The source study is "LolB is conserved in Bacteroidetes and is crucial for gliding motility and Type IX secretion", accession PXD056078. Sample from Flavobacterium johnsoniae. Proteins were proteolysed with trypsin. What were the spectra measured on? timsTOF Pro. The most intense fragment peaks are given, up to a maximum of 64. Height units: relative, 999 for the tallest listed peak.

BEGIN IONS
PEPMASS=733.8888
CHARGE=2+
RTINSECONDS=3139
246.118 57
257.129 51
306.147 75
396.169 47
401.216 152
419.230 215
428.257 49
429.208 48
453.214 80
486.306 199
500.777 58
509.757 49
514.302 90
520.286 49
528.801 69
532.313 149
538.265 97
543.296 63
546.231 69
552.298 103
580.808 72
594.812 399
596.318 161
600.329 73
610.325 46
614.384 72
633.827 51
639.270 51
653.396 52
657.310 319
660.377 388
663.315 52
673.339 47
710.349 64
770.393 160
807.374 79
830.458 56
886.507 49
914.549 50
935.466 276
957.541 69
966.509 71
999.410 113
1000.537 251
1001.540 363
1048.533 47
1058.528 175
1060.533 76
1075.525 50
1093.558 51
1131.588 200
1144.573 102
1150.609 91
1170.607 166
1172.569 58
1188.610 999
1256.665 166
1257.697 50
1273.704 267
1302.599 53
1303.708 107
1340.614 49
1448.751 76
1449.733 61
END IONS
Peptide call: LGFTIKPENMGIF
Estimated confidence: high, 99%
Competing matches: n/a
Mods: none; Elemental formula: C69H107N15O18S; Calculated mass: 1465.7639 Da; Mass error: -0.6 ppm; Backbone bonds with an ion: 7 of 12; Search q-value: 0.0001
Assigned peaks: 306.147 = int. GFT | 401.216 = b4-H2O | 419.230 = b4 | 500.777 = b9++ | 514.302 = b5-H2O | 532.313 = b5 | 594.812 = b11++ | 807.374 = y7 | 886.507 = b8 | 935.466 = y8 | 1000.537 = b9 | 1131.588 = b10 | 1170.607 = b11-H2O | 1188.610 = b11